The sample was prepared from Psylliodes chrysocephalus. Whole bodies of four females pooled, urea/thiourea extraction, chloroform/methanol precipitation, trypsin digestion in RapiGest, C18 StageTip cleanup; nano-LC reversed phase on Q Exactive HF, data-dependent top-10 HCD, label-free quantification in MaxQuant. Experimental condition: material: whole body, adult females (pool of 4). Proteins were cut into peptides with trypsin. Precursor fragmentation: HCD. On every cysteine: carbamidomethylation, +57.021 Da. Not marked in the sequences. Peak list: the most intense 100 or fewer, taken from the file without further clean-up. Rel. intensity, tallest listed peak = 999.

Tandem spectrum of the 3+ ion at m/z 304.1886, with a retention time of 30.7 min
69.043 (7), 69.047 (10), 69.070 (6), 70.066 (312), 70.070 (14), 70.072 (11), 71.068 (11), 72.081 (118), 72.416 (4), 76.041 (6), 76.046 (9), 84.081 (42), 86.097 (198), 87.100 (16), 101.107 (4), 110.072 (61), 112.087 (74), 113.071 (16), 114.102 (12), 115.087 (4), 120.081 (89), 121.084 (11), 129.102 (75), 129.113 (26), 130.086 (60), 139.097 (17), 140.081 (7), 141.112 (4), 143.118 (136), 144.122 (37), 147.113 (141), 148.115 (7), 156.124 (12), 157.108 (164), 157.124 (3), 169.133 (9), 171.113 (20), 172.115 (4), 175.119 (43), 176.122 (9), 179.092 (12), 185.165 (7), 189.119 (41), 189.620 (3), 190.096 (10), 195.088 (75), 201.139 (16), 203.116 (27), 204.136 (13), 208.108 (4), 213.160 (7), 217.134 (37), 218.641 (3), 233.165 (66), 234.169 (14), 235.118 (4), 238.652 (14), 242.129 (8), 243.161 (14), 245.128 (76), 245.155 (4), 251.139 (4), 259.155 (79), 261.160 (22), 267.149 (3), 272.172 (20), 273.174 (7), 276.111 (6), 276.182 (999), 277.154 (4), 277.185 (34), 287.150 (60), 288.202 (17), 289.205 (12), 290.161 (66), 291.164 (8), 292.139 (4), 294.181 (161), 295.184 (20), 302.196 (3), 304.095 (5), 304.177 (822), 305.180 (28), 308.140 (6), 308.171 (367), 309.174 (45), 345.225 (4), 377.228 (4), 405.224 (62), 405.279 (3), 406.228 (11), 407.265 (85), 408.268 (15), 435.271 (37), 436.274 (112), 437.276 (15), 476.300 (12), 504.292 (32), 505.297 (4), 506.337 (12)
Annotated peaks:
ion	m/z
y(1)	147.113
y(2)	294.181
y(3)	407.265
y(3)++	204.136
y(4)	506.337
y(5)++	302.196
b(2)	195.088
b(3)	308.171
b(4)	405.224
b(4)++	203.116
b(5)	504.292
y(1)-H2O	129.102
y(1)-NH3	130.086
y(2)-NH3	277.154
y(4)-NH3++	245.155
b(3)-H2O	290.161
a(4)	377.228
a(5)	476.300
int GL-CO	143.118
int GL	171.113
int VI-CO	185.165
int VI	213.160
int IF-CO	233.165
int IF	261.160
imm P	70.066
imm V	72.081
imm K-NH3	84.081
imm L/I	86.097
imm K	101.107
imm H	110.072
imm F	120.081
imm P M+1	71.068
imm L/I M+1	87.100
imm F M+1	121.084
int GL-CO M+1	144.122
y(1) M+1	148.115
int GL M+1	172.115
int IF-CO M+1	234.169
b(3)-H2O M+1	291.164
y(2) M+1	295.184
b(3) M+1	309.174
b(4) M+1	406.228
y(3) M+1	408.268
b(5) M+1	505.297
Putative IDs:
1) HGLPVIFK (prob. 99%)
Modifications: none
Mass error: +0.4 ppm
Matched intensity: 45%
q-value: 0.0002
Source protein: Pyruvate carboxylase (PSYICH_LOCUS11609, A0A9P0CYZ9)
Species: Psylliodes chrysocephalus
Measured neutral mass: 909.544 Da
Residues the ladder does not order: H1-G2